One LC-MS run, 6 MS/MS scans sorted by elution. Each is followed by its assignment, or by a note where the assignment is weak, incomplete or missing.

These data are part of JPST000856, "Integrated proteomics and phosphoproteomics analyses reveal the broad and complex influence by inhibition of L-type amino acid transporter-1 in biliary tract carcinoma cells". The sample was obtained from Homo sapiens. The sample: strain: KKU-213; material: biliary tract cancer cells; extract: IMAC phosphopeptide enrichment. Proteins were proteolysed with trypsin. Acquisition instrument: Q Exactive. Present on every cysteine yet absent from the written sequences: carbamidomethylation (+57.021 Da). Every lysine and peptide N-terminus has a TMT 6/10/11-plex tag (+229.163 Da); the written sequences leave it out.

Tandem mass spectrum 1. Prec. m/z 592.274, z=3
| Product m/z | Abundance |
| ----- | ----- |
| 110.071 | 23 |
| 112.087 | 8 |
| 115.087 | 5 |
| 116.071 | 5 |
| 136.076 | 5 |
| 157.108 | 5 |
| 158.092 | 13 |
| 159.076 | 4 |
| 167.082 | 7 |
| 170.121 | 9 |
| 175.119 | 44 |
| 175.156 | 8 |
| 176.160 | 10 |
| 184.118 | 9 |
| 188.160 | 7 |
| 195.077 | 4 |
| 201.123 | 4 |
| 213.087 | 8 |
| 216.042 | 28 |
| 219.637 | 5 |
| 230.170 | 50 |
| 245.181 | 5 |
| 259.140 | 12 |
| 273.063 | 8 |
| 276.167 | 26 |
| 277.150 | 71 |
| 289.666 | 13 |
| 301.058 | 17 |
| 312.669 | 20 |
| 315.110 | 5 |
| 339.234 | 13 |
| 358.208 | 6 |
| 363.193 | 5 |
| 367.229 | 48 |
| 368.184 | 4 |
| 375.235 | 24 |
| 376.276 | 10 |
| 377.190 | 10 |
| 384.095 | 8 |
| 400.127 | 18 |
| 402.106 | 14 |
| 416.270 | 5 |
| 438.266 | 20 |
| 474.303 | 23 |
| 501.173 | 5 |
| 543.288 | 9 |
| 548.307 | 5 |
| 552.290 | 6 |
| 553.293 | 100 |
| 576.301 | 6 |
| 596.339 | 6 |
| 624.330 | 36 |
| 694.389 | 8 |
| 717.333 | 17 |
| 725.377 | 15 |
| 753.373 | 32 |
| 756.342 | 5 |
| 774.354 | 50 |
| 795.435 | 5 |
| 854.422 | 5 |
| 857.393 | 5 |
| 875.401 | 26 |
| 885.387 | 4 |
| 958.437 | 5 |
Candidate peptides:
  HADAEM(+15.99)TGY(+79.97)VVTR (prob. 0.98)
Order taken from the database: none
Explained peaks:
* 110.071 = imm(H)
* 112.087 = imm(R-NH3)
* 136.076 = imm(Y)
* 157.108 = y1-H2O
* 158.092 = y1-NH3
* 159.076 = internal TG
* 175.119 = y1
* 184.118 = b1^2
* 201.123 = internal VT
* 216.042 = imm(Y(ph))
* 219.637 = b2^2
* 230.170 = tag ion
* 259.140 = y2-NH3
* 273.063 = internal GY(+79.97)-CO
* 276.167 = y2
* 277.150 = b3^2
* 301.058 = internal GY(+79.97)
* 312.669 = b4^2
* 339.234 = a1
* 358.208 = y3-NH3
* 367.229 = b1
* 368.184 = b5-H2O^2
* 375.235 = y3
* 377.190 = b5^2
* 384.095 = internal TGY(+79.97)-H2O
* 400.127 = internal GY(+79.97)V
* 402.106 = internal TGY(+79.97)
* 438.266 = b2
* 474.303 = y4
* 501.173 = internal TGY(+79.97)V
* 553.293 = b3
* 596.339 = a4
* 624.330 = b4
* 717.333 = y5
* 725.377 = a5
* 753.373 = b5
* 756.342 = y6-H2O
* 774.354 = y6
* 857.393 = y7-H2O
* 875.401 = y7
* 958.437 = y8-CH4SO

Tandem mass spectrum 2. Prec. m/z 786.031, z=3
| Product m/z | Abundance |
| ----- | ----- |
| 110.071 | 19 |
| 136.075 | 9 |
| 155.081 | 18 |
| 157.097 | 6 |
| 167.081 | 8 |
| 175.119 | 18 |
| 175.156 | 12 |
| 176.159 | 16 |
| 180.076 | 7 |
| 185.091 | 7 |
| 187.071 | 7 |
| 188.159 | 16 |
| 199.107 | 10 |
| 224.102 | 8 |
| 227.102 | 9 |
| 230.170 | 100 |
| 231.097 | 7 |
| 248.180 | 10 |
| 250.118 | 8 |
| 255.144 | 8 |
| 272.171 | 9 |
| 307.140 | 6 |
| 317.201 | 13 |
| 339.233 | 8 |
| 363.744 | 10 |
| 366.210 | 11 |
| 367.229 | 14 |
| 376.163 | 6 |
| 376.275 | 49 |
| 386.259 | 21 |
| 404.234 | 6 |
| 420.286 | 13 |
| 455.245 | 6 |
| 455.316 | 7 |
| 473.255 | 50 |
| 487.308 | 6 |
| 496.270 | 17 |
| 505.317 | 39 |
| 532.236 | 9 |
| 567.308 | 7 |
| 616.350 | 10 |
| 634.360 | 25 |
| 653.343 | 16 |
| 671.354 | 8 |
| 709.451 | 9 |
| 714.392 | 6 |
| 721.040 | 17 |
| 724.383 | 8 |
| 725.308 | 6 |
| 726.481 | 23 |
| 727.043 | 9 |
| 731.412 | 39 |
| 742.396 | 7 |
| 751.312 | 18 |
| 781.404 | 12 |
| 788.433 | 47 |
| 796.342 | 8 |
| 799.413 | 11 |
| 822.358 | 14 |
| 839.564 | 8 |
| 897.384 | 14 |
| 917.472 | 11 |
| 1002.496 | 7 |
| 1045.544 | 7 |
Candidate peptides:
  SSS(+79.97)PTAGPSTEGAEGPEEK (prob. 0.90)
Order taken from the database: S3-G7, P8-A13
Explained peaks:
* 155.081 = internal GP
* 157.097 = internal PS-CO
* 167.081 = internal PS-H2O
* 185.091 = internal PS
* 187.071 = internal EG
* 199.107 = internal PT
* 227.102 = internal PE
* 230.170 = tag ion
* 231.097 = internal TE
* 317.201 = b1
* 366.210 = y4^2
* 376.275 = y1
* 404.234 = b2
* 473.255 = b3-H3PO4
* 487.308 = y2-H2O
* 505.317 = y2
* 616.350 = y3-H2O
* 634.360 = y3
* 671.354 = b5-H3PO4
* 714.392 = y4-NH3
* 731.412 = y4
* 742.396 = b6-H3PO4
* 788.433 = y5
* 799.413 = b7-H3PO4
* 822.358 = b6-H2O
* 897.384 = b7
* 917.472 = y6

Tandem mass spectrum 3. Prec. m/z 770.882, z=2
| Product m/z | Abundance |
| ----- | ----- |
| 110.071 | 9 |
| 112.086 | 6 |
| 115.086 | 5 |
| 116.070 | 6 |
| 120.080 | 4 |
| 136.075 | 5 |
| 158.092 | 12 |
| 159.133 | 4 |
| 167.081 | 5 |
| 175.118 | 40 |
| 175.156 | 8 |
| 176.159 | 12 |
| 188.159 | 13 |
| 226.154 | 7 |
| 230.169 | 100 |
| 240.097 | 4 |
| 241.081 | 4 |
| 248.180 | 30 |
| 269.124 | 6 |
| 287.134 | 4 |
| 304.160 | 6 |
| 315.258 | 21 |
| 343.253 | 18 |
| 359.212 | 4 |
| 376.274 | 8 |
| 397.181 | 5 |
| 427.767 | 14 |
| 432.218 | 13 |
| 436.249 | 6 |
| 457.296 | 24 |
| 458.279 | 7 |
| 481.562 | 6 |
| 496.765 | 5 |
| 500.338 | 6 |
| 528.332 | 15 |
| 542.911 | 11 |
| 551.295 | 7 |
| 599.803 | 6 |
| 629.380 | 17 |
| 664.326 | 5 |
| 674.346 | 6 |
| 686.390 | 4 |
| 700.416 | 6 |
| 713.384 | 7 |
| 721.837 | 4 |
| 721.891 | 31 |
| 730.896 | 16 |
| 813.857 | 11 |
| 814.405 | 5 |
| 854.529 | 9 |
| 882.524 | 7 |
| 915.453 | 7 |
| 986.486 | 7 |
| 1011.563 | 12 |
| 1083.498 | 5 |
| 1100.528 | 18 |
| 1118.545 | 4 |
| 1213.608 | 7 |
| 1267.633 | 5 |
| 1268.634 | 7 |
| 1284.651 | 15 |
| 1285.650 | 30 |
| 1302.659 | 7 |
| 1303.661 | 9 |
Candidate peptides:
  LNATAS(+79.97)LEQER (prob. 0.99)
Order taken from the database: L7-E8
Explained peaks:
* 112.086 = imm(R-NH3)
* 158.092 = y1-NH3
* 175.118 = y1
* 230.169 = tag ion
* 287.134 = y2-NH3
* 304.160 = y2
* 315.258 = a1
* 343.253 = b1
* 432.218 = y3
* 457.296 = b2
* 500.338 = a3
* 528.332 = b3
* 629.380 = b4
* 674.346 = y5
* 700.416 = b5
* 721.891 = precursor-H3PO4^2
* 814.405 = y7-H3PO4
* 882.524 = b7-H3PO4
* 915.453 = y8-H3PO4
* 986.486 = y9-H3PO4
* 1011.563 = b8-H3PO4
* 1100.528 = y10-H3PO4

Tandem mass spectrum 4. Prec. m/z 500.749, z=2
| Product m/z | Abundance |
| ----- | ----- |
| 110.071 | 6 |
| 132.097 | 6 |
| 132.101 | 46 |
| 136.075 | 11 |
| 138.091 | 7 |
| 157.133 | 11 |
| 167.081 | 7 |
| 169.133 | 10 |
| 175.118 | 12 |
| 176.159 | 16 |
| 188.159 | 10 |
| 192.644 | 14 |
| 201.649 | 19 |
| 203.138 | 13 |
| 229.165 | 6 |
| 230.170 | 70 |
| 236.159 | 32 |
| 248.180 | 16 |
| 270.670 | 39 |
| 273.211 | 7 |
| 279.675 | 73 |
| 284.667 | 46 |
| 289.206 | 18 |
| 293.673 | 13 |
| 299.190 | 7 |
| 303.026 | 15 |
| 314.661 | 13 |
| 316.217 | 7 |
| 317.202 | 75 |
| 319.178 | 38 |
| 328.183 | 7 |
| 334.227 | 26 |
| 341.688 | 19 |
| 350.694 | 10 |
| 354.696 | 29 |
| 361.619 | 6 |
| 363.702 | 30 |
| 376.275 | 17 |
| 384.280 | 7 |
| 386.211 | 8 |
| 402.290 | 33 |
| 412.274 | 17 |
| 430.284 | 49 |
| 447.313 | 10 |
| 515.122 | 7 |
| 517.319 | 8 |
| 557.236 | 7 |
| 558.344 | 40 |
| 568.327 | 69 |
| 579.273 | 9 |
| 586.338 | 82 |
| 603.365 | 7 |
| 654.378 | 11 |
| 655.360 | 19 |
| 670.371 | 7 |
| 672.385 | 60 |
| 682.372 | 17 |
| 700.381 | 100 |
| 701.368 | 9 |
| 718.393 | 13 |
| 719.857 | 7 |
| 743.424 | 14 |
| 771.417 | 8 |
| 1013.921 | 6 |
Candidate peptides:
  SISS(+79.97)NAL (prob. 0.99)
Order taken from the database: S4-N5
Explained peaks:
* 132.101 = y1
* 203.138 = y2
* 230.170 = tag ion
* 289.206 = a1
* 317.202 = b1
* 402.290 = a2
* 412.274 = b2-H2O
* 430.284 = b2
* 517.319 = b3
* 586.338 = b4-H3PO4
* 700.381 = b5-H3PO4
* 771.417 = b6-H3PO4

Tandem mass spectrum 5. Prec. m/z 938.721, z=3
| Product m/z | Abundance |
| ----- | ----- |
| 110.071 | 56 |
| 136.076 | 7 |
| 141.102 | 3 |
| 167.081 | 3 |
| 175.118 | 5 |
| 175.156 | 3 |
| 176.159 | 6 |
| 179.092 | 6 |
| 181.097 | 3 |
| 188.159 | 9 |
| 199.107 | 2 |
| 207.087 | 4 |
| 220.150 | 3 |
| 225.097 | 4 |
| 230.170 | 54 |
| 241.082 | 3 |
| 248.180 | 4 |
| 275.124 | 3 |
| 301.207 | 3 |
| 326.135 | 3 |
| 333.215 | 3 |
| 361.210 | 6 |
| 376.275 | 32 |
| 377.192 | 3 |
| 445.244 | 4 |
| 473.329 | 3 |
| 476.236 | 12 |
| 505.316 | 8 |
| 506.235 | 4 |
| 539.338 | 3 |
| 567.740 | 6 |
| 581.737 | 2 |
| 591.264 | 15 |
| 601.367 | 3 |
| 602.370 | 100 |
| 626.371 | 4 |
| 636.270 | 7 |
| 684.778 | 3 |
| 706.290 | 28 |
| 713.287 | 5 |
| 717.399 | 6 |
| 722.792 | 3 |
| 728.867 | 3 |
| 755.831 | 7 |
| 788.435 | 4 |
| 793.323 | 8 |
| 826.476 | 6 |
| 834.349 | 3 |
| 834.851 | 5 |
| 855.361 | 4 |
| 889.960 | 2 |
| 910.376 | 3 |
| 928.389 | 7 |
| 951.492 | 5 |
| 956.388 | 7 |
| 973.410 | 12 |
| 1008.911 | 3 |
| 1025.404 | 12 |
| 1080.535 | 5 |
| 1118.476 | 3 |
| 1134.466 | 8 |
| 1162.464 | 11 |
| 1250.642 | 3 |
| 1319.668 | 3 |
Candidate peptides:
  MDDDSYS(+79.97)HHS(+79.97)GLEYADPEK (prob. 0.99)
Order taken from the database: S7-S10, G11-L12
Explained peaks:
* 110.071 = imm(H)
* 136.076 = imm(Y)
* 230.170 = tag ion
* 275.124 = internal HH
* 333.215 = a1
* 361.210 = b1
* 376.275 = y1
* 476.236 = b2
* 505.316 = y2
* 581.737 = b8-H3PO4^2
* 591.264 = b3
* 602.370 = y3
* 706.290 = b4
* 717.399 = y4
* 728.867 = y11-H3PO4^2
* 788.435 = y5
* 793.323 = b5
* 928.389 = a6
* 951.492 = y6
* 956.388 = b6
* 1025.404 = b7-H3PO4
* 1080.535 = y7
* 1162.464 = b8-H3PO4
* 1250.642 = y9
* 1319.668 = y10-H3PO4

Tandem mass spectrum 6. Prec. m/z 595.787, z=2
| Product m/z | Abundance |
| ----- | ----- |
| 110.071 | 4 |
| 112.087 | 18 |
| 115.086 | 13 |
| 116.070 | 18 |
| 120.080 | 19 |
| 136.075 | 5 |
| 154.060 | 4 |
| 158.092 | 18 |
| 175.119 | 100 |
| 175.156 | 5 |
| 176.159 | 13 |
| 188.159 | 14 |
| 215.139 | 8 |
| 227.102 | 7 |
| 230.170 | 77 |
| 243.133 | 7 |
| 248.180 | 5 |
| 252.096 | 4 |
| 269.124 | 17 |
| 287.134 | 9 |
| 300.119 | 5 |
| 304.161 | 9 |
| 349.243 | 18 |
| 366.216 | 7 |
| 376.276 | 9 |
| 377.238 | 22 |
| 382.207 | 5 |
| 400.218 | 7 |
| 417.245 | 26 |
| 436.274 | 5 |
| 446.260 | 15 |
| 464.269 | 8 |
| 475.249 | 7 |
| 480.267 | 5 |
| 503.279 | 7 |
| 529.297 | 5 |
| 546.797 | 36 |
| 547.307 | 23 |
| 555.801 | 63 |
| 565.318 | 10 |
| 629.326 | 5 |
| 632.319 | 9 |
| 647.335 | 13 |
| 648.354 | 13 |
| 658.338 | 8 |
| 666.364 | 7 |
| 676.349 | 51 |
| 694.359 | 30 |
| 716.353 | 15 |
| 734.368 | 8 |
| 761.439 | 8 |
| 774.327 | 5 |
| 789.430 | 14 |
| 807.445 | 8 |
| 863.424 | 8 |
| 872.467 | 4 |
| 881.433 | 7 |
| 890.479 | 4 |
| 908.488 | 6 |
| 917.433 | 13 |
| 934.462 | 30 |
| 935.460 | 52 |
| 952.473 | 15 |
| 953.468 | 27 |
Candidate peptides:
  FS(+79.97)TELER (prob. 0.50)
  FST(+79.97)ELER (prob. 0.45)
Same sequence; the site is what is uncertain.
Explained peaks, assuming the first:
* 112.087 = imm(R-NH3)
* 120.080 = imm(F)
* 158.092 = y1-NH3
* 175.119 = y1
* 230.170 = tag ion
* 287.134 = y2-NH3
* 304.161 = y2
* 349.243 = a1
* 377.238 = b1
* 400.218 = y3-NH3
* 417.245 = y3
* 446.260 = b2-H3PO4
* 546.797 = precursor-H3PO4^2
* 547.307 = b3-H3PO4
* 629.326 = y5-H2O
* 647.335 = y5
* 676.349 = b4-H3PO4
* 716.353 = y6-H3PO4
* 774.327 = b4
* 789.430 = b5-H3PO4